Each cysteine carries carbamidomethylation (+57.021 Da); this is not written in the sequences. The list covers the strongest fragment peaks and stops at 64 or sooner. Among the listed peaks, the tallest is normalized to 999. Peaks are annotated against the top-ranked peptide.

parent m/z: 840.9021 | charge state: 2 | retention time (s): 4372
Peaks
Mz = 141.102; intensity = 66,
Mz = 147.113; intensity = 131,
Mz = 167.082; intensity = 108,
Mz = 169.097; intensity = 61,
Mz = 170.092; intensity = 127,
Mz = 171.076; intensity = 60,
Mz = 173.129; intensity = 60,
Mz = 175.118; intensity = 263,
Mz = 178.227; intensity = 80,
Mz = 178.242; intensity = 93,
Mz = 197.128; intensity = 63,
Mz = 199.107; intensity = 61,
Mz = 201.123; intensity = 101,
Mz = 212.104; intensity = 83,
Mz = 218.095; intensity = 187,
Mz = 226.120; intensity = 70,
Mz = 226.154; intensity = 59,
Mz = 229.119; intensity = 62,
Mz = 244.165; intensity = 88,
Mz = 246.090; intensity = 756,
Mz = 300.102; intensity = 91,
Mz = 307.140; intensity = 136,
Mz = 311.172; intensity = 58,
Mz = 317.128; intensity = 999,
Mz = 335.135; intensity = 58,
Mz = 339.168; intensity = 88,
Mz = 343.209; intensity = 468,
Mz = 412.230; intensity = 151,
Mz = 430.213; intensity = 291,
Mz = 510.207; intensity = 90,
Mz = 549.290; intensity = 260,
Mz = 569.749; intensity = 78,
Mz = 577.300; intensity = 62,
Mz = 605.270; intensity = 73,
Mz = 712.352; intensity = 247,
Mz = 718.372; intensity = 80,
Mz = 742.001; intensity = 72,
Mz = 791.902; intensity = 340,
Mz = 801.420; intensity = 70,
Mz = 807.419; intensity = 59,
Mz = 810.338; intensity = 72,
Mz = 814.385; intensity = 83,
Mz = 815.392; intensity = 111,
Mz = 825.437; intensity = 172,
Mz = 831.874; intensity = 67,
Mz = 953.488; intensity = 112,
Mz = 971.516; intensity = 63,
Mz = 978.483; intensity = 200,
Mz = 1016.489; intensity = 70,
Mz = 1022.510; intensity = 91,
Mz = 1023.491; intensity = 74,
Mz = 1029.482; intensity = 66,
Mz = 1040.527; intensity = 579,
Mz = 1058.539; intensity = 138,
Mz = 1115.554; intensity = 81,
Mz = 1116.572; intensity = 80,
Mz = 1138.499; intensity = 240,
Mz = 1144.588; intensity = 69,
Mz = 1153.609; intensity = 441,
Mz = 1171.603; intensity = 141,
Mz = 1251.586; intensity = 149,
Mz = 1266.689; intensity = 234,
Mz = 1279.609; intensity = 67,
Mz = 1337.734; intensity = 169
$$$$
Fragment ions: b3 at 317.128; b2 at 246.090; y9-98 at 1040.527; y3 at 343.209; y10-98 at 1153.609; parent-98^2 at 791.902; b4 at 430.213; y1 at 175.118; y5-98 at 549.290; y6-98 at 712.352; y9 at 1138.499; y11-98 at 1266.689; a2 at 218.095; y7-98 at 825.437; y12-98 at 1337.734; y4-98 at 412.230; y10 at 1251.586; b10 at 1171.603; y8-98 at 953.488; internal LS at 201.123; b3-17 at 300.102; y4 at 510.207; y12^2 at 718.372; y9^2 at 569.749; y6 at 810.338; internal PA-28 at 141.102; b10-18^2 at 577.300; internal PA at 169.097; internal LS-28 at 173.129
Likeliest peptide: NMALLSQLYHS(+79.97)PAR (prob. 99%)
Modified residues: phosphorylation on S11 | Share of listed intensity explained: 70% | Source protein: ELAV-like protein 1 (Elavl1, P70372) | Species: Mus musculus | Neutral mass: 1679.790 Da | Stretches of unproven order: N1-M2, S6-L8, Y9-H10, P12-A13

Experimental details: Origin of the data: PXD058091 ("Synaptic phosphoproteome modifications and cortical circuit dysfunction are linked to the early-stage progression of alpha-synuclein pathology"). The specimen is from Mus musculus. Experimental condition: strain: C57; material: sensorimotor cortex homogenate; treatment: alpha-synuclein preformed fibrils; time: 3 months post-injection; extract: phosphopeptide enrichment (PolyMAC). Protease: trypsin. The instrument was Orbitrap Fusion Lumos, and the fragmentation method was HCD.